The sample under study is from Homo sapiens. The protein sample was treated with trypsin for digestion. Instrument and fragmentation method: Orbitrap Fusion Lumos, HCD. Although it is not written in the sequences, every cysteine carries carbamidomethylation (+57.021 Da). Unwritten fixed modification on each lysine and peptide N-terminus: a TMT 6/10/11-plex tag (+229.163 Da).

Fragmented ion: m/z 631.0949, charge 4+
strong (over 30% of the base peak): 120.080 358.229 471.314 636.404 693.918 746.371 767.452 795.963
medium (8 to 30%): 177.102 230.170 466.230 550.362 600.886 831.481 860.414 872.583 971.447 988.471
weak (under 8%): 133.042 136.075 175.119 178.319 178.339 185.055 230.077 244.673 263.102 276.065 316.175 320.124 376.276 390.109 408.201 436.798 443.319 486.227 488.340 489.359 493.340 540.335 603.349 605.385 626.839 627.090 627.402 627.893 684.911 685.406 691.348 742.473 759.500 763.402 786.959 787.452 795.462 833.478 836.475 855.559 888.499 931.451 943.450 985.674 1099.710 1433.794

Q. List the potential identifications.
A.
1. QLCDNAGFDATNILNKLR (99%)

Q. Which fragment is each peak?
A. Imm-F at 120.080, Imm-C(cam) at 133.042, y1 at 175.119, int DN at 230.077, intact tag at 230.170, int FD at 263.102, int CD at 276.065, int GFD at 320.124, b1 at 358.229, int CDN at 390.109, y5^2+ at 436.798, a2 at 443.319, b2 at 471.314, y6^2+ at 493.340, y7^2+ at 550.362, y8^2+ at 600.886, a3 at 603.349, precursor-17^4+ at 626.839, precursor-17^4+ 13C at 627.090, y9-18^2+ at 627.402, y9-17^2+ at 627.893, y9^2+ at 636.404, y10-18^2+ at 684.911, y10-17^2+ at 685.406, y10^2+ at 693.918, y4-17 at 742.473, b4 at 746.371, y4 at 759.500, y11^2+ at 767.452, y12-18^2+ at 786.959, y12-17^2+ at 787.452, y12^2+ at 795.963, y13^2+ at 831.481, y5-17 at 855.559, b5 at 860.414, y5 at 872.583, y14^2+ at 888.499, b6 at 931.451, b7-17 at 971.447, y6 at 985.674, b7 at 988.471, y7 at 1099.710

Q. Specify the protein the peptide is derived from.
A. T-complex protein 1 subunit eta (CCT7, Q99832), residues 448 to 465.

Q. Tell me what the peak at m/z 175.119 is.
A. That's y1 at m/z 175.119, in other words the last residue (R), charge 1+.